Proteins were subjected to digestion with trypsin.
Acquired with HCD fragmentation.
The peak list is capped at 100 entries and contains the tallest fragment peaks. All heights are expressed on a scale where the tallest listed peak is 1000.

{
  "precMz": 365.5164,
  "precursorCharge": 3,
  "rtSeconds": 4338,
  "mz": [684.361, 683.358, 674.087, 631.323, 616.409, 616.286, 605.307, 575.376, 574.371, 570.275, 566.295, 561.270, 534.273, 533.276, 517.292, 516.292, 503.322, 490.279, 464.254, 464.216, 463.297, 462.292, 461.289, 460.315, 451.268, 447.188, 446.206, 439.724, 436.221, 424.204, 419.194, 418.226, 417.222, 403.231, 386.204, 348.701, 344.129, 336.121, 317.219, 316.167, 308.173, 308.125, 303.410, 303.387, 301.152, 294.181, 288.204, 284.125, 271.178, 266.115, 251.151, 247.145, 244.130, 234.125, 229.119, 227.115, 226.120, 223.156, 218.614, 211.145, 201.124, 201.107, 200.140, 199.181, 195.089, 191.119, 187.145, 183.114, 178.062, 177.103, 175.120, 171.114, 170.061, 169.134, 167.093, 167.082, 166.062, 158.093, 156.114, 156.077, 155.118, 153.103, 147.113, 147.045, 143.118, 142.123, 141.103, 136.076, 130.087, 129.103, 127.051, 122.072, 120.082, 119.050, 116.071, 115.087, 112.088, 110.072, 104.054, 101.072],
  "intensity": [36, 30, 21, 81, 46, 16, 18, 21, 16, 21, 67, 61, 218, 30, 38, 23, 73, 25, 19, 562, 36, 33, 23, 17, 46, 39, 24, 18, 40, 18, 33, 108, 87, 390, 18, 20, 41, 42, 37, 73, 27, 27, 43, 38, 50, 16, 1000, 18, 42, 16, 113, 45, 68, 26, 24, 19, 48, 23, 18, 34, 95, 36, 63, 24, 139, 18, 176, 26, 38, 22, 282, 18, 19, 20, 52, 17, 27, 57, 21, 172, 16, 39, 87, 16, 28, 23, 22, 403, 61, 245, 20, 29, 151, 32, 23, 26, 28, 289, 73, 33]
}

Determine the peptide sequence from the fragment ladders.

From precursor m/z 365.5164 and charge 3+, the neutral mass comes to 1093.527 Da.

y ladder as read from the C-terminus, with water plus a proton (19.018) as the base:
y1 175.120: +156.102 = R
y2 288.204: +113.084 = L/I
y3 403.231: +115.027 = D
y4 534.273: +131.042 = M
y5 631.323: +97.050 = P
MH+ - last y ion: 463.21 = a gap that this step does not resolve

b-ion series, N-terminus onward, starting at 1.007 (a proton):
b2 244.130: +243.123 = tentatively D + K, or R + S, order unknown
b3 301.152: +57.022 = G
b4 464.216: +163.064 = Y
b5 561.270: +97.054 = P

The steps fix (243.123 Da)GYPMDLR, where a mass stands for residues that they leave open. L is written for L/I.

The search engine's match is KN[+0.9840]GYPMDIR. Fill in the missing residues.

Gap 243.123 -> KN[+0.9840] (243.122)
Peptide mass: 1093.523 Da (calculated).

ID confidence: 0.99
Identified fragments:
  288.204 y2
  464.216 b4
  136.076 Y immonium
  403.231 y3
  175.120 y1
  534.273 y4
  201.124 int(DI-28)
  631.323 y5
  316.167 y5^2
  104.054 M immonium
  244.130 b2
  561.270 b5
  158.093 y1-17
  301.152 b3
  226.120 b2-18
  271.178 y2-17
  336.121 int(N[+0.9840]GY)
  344.129 int(PMD)
  436.221 a4
  447.188 b4-17
  533.276 a5
  112.088 R-17 immonium
  446.206 b4-18
  229.119 int(DI)
  386.204 y3-17
  284.125 b3-17